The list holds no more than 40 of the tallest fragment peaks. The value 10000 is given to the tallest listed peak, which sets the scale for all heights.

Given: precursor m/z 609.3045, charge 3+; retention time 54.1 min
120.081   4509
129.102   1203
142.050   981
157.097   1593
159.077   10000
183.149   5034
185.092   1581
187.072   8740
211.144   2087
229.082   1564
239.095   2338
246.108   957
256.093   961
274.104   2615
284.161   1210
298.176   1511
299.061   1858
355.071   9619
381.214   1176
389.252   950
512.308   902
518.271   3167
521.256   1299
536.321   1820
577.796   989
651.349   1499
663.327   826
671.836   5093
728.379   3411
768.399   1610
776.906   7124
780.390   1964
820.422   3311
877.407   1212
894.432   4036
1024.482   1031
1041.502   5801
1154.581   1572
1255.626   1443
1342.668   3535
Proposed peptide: N[+0.9840]ASPISTLFNEDFNKK, probability 0.99
PTMs: deamidation on N1
Error: +1.2 ppm
Bond coverage: 12 of 15
Protein's organism: Homo sapiens
Residues the ladder does not order: N1-A2, N14-K16
Marked peaks:
120.081 → immonium F
129.102 → y1-H2O
157.097 → int(SP-CO)
159.077 → a2
183.149 → int(PI-CO)
185.092 → int(SP)
187.072 → b2
211.144 → int(PI)
246.108 → a3
256.093 → b3-H2O
274.104 → b3
298.176 → int(SPI)
389.252 → y3
512.308 → int(PISTL)
518.271 → y13+++
521.256 → y8++
536.321 → y4
577.796 → y9++
651.349 → y5
663.327 → y11-NH3++
671.836 → y11++
728.379 → y12++
768.399 → y13-NH3++
776.906 → y13++
780.390 → y6
820.422 → y14++
877.407 → y7-NH3
894.432 → y7
1024.482 → y8-NH3
1041.502 → y8
1154.581 → y9
1255.626 → y10
1342.668 → y11

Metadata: In terms of species, the sample is from Homo sapiens. The digesting enzyme was trypsin. The fragments were produced by HCD.